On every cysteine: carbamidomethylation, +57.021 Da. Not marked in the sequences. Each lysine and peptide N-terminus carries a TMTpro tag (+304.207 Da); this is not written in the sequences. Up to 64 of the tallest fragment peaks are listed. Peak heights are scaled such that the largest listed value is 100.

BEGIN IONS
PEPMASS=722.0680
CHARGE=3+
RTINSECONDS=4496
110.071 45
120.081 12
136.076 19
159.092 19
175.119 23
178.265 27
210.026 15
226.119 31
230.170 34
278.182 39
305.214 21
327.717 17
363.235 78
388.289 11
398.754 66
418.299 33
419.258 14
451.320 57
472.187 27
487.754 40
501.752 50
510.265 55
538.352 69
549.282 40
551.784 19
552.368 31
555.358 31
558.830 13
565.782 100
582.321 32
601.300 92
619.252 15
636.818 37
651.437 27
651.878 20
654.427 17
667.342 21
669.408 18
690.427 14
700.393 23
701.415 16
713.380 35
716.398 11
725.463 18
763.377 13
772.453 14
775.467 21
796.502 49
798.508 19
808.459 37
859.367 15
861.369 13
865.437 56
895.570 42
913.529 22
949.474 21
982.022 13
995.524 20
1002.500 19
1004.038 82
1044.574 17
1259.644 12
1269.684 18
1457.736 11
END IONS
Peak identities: {"175.12": "y1", "549.28": "y4", "763.38": "y6", "949.47": "y8", "1259.64": "y11", "1457.74": "y13", "558.83": "b7++", "651.88": "b9++", "701.42": "b10++", "808.46": "b12++", "690.43": "b3-NH3", "716.40": "parent-NH3+++", "120.08": "imm. F", "305.21": "cleaved tag"}
Likeliest peptide: FRVPTPNVSVVDLTCR
Chance of being right: 90%
Other contenders: none close
Elemental formula: C89[13C]7H159N25[15N]2O27S
Backbone bonds with an ion: 8 of 15
Cleavage: one end was not made by the enzyme
Order taken from the database: F1-V3, P4-T5, P6-N7, V11-D12, L13-C15

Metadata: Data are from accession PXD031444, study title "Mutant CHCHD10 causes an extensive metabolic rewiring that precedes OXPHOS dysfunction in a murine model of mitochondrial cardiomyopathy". The biological material was derived from Mus musculus. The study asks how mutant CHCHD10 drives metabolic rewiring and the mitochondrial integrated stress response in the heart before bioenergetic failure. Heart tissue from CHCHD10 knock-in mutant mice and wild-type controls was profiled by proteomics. Sample details: material: heart. Peptides were generated by digestion with trypsin. Peptides were fragmented with HCD and the spectra were recorded on Orbitrap Fusion Lumos.